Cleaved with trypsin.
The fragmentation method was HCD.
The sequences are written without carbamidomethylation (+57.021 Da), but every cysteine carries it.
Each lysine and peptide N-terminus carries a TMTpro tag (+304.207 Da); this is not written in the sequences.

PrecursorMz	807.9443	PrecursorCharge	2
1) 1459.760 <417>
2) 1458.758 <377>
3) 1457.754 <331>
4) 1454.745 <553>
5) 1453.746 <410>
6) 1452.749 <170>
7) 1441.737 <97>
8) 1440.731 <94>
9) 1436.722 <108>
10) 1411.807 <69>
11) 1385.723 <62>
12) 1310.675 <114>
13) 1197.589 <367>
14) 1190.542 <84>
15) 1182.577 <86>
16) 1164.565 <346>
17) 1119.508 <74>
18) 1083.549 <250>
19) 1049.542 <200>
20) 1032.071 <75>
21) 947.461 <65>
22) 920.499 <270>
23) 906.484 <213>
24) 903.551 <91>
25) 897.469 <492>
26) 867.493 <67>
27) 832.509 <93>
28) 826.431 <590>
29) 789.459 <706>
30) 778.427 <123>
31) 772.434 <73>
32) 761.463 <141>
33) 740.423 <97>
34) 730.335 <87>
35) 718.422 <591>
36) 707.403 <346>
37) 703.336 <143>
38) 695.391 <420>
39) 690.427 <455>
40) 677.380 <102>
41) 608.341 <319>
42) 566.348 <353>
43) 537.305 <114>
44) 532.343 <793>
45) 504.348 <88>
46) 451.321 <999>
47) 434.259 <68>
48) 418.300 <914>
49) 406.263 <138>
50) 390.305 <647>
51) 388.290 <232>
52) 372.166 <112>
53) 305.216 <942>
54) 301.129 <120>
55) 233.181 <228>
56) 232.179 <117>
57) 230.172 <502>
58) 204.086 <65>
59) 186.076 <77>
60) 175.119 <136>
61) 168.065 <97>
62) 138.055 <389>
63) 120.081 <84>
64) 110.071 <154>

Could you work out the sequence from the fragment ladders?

Converting the precursor at m/z 807.9443 (2+) to neutral mass gives 1613.874 Da.

The y-ion series, read from the C-terminus, with a start of 19.018 (water plus a proton):
y1 451.321: +432.303 = K(+304.21)
y2 566.348: +115.027 = D
y3 695.391: +129.043 = E
y4 826.431: +131.040 = M
y5 897.469: +71.038 = A
y6 1083.549: +186.080 = W
y7 1197.589: +114.040 = N
The whole peptide (MH+) lies 417.29 above the last y ion, matching L/I with the terminal +304.21

Starting from a proton (1.007), the b series reads from the N-terminus:
b1 418.300: +417.293 = L/I with the terminal +304.21
b2 532.343: +114.043 = N
b3 718.422: +186.079 = W
b4 789.459: +71.037 = A
b5 920.499: +131.040 = M
b6 1049.542: +129.043 = E
b7 1164.565: +115.023 = D
What remains between the final b ion and the whole peptide (MH+, less water)? 432.31 = K(+304.21)

Matched peptide: INWAMEDK. Calculated mass: 1613.873 Da. Caveat: nothing in these steps tells L from I.

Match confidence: 99%
Matched peaks:
| m/z | ion |
|---|---|
| 301.13 | NW internal |
| 305.22 | tag ion |
| 372.17 | NWA internal |
| 390.31 | a1 |
| 418.30 | b1 |
| 451.32 | y1 |
| 504.35 | a2 |
| 532.34 | b2 |
| 566.35 | y2 |
| 677.38 | y3-H2O |
| 690.43 | a3 |
| 695.39 | y3 |
| 718.42 | b3 |
| 761.46 | a4 |
| 772.43 | b4-NH3 |
| 789.46 | b4 |
| 826.43 | y4 |
| 897.47 | y5 |
| 920.50 | b5 |
| 1049.54 | b6 |
| 1083.55 | y6 |
| 1164.57 | b7 |
| 1197.59 | y7 |